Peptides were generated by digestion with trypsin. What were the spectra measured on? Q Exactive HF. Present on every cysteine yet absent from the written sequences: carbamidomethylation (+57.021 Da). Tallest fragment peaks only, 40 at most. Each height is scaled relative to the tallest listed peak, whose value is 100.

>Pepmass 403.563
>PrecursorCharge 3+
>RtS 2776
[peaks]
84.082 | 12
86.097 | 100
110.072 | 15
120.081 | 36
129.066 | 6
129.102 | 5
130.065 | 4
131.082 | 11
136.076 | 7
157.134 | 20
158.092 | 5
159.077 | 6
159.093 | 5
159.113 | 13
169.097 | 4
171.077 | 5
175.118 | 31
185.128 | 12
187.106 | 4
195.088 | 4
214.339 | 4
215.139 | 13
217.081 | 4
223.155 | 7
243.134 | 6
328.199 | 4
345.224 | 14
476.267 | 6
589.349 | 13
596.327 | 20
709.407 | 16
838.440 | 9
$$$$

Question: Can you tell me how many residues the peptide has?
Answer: The peptide has 12 residues.

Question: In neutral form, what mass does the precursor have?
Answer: Using (m/z − 1.00728) × 3, the mass is 1207.667 Da.

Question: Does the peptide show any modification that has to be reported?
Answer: No modification to report.

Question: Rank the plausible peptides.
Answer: VSALELGGHGIR [confident]

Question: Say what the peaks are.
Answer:
mz,ion
86.097,Imm-L/I
110.072,Imm-H
131.082,int(SA-CO)
157.134,int(AL-CO)
158.092,y_1-NH3
159.077,int(SA)
159.113,a_2
169.097,b_2-H2O
175.118,y_1
185.128,int(AL)
187.106,b_2
195.088,int(GH)
215.139,int(LE-CO)
243.134,int(LE)
328.199,y_3-NH3
345.224,y_3
476.267,y_9++
596.327,y_6
709.407,y_7
838.440,y_8

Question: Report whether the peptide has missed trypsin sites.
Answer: Zero missed sites.

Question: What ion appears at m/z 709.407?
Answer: The ion observed at m/z 709.407 is y_7. It represents the last 7 residues (LGGHGIR), charge 1+.

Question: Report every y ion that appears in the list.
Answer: y1, y3, y6, y7, y8 and y9.